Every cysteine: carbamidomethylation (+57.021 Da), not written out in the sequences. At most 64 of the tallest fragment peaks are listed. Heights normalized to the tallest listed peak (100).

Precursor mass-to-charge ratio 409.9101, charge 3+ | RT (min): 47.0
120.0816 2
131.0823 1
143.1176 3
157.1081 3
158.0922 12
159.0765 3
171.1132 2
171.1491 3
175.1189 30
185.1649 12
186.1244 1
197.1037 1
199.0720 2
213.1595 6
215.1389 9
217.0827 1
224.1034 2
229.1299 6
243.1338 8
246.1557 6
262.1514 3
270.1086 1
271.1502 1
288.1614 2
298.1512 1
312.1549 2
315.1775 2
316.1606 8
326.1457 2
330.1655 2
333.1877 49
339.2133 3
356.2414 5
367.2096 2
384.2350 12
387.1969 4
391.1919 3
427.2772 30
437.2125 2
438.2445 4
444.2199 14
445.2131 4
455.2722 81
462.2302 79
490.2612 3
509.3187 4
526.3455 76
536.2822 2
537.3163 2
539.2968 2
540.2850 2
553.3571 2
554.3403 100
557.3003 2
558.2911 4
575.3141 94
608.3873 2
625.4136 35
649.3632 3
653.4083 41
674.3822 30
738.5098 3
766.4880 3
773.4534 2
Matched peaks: y1 +R 175.12, y2 +A 246.16, y3 +S 333.19, y4 +E 462.23, y5 +L 575.31, y5++ 288.16, y6 +V 674.38, y7 +V 773.45, b3 +RGG 271.15, b4 +L 384.24, b5 +A 455.27, b6 +V 554.34, b7 +V 653.41, b8 +L 766.49, y1-H2O 157.11, y1-NH3 158.09, y2-NH3 229.13, y3-H2O 315.18, y3-NH3 316.16, y4-H2O 444.22, y5-H2O 557.30, y5-NH3 558.29, b2-NH3 197.10, b4-NH3 367.21, b5-NH3 438.24, b6-NH3 537.32, a4 356.24, a5 427.28, a6 526.35, a7 625.41, internal SA-CO 131.08, internal GL-CO 143.12, internal SA 159.08, internal GL 171.11, internal VL-CO 185.16, internal ES-H2O 199.07, internal VL 213.16, internal LE-CO 215.14, internal ES 217.08, internal LE 243.13, internal LES-H2O 312.15, internal LES 330.17
Suggested sequence: RGGLAVVLESAR, 99%
Mods: none
Explained intensity: 94%
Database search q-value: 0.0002
Protein: Probable helicase HelY (helY, P9WMR1)
Position in protein: 564-575
Species: Mycobacterium tuberculosis

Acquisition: The origin of the sample is Mycobacterium tuberculosis TBR27. Experimental condition: material: inner membrane domain fraction; medium: Middlebrook 7H9 with OADC. Proteolytic enzyme: trypsin. Acquisition instrument: Q Exactive.